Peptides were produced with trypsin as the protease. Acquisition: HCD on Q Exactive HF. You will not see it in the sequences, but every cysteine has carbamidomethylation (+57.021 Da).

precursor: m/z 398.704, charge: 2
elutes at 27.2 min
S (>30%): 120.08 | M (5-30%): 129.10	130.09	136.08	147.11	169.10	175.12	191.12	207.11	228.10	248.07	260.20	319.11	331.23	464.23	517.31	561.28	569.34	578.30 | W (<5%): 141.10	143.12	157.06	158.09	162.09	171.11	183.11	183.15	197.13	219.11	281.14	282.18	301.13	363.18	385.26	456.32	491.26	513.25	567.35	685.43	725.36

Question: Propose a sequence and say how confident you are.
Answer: AFSCALK (firm)

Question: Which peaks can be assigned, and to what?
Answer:
147.11 → y1
260.20 → y2
331.23 → y3
491.26 → y4
578.30 → y5
725.36 → y6
363.18 → y6^2
219.11 → b2
129.10 → y1-H2O
130.09 → y1-NH3
191.12 → a2
248.07 → internal-SC
319.11 → internal-SCA
120.08 → imm(F)

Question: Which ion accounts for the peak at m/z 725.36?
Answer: The ion y6 gives the peak at m/z 725.36; it corresponds to the last 6 residues (FSCALK), charge 1+.